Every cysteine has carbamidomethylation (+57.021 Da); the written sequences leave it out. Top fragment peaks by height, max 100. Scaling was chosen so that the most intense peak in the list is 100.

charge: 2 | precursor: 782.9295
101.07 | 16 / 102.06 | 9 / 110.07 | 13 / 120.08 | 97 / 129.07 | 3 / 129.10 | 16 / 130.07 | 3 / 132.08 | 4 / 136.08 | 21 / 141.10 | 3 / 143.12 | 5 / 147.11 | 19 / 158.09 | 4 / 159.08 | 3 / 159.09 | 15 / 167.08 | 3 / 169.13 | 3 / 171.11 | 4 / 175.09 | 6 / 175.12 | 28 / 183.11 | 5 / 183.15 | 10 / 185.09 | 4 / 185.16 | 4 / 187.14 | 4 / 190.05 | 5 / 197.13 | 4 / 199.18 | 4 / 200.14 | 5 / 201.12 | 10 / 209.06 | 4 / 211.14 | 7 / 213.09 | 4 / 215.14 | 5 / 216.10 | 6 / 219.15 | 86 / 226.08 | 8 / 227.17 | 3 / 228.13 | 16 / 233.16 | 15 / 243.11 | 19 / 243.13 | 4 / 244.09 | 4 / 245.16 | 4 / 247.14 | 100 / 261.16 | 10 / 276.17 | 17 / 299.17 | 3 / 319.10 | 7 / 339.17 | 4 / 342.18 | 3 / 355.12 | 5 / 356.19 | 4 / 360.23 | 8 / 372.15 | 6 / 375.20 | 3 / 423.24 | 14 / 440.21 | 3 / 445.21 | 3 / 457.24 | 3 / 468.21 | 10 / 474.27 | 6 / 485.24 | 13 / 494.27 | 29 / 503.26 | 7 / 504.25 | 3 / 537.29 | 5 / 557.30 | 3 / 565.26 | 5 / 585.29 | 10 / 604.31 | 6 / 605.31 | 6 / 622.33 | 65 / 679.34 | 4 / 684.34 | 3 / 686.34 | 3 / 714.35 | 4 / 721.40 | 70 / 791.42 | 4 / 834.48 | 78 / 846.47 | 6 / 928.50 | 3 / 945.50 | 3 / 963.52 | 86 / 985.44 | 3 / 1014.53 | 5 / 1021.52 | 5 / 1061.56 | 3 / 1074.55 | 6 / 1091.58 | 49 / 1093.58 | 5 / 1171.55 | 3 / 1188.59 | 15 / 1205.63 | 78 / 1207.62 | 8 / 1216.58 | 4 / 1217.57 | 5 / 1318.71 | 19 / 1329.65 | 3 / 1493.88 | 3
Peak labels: 175.12: y1, 276.17: y2, 423.24: y3, 494.27: y4, 622.33: y5, 721.40: y6, 834.48: y7, 963.52: y8, 1091.58: y9, 1205.63: y10, 1318.71: y11, 247.14: b2, 360.23: b3, 474.27: b4, 158.09: y1-NH3, 604.31: y5-H2O, 605.31: y5-NH3, 1074.55: y9-NH3, 537.29: y9-H2O^2+, 1188.59: y10-NH3, 714.35: b6-NH3, 219.15: a2, 200.14: internal LN-CO, 215.14: internal EL-CO, 228.13: internal LN, 233.16: internal FL-CO, 243.13: internal EL, 261.16: internal FL, 299.17: internal VQA, 356.19: internal LNQ, 372.15: internal NQE, 375.20: internal FLN, 485.24: internal LNQE, 503.26: internal FLNQ, 101.07: Q immonium, 102.06: E immonium, 120.08: F immonium
Possible peptides:
#1 VFLNQELVQAFTR (prob. 99%)
Mods: none; Molecular formula: C72H113N19O20; Calculated mass: 1563.8409 Da; Mass error: +2.2 ppm; Matched intensity: 73%; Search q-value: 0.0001; Protein match: Activator of 90 kDa heat shock protein ATPase homolog 1 (ahsa1b, Q7SXN3); Organism: Danio rerio

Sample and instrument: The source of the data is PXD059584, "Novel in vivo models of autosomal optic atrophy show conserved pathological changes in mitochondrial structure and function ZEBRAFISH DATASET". In terms of species, the sample is from Danio rerio. Sample details: material: larval heads. The proteins were cleaved with trypsin. The instrument used was Q Exactive. Fragments with a clear isotope pattern were recalculated as singly charged ions.